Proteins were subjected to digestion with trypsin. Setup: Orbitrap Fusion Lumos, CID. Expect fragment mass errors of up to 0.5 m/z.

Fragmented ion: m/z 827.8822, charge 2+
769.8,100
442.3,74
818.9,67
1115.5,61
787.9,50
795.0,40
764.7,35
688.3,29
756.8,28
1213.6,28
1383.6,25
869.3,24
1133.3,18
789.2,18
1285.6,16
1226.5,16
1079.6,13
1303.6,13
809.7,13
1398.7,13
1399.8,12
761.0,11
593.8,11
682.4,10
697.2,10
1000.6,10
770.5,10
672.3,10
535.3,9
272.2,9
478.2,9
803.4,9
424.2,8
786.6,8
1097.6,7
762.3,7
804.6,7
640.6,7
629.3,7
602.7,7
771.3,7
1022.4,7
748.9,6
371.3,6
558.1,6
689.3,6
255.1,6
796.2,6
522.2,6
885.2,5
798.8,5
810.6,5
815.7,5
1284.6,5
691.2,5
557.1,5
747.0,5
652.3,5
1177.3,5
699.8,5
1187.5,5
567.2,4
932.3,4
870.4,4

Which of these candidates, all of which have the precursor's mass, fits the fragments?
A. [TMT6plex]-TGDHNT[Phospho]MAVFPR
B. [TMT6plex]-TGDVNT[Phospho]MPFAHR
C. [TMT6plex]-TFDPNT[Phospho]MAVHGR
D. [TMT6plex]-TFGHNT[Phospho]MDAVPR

Choice D ([TMT6plex]-TFGHNT[Phospho]MDAVPR). How many b and y ions does each candidate match? 3 for A, 1 for B, 4 for C and 14 for D.

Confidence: almost certain
Annotation:
y2	272.2
y3	371.3
y4	442.3
y5	557.1
y6	688.3
y7	869.3
b2	478.2
b3	535.3
b4	672.3
b5	786.6
b8	1213.6
b9	1284.6
b10	1383.6
y2-NH3	255.1
y4-H2O	424.2
y7-H3PO4	771.3
y9-H3PO4	1022.4
y10-H3PO4	1079.6
y11-H3PO4	1226.5
b7-H3PO4	1000.6
b8-H3PO4	1115.5
b9-H3PO4++	593.8
b10-H3PO4	1285.6
prec-H2O++	818.9
y6 isotope	689.3
y7 isotope	870.4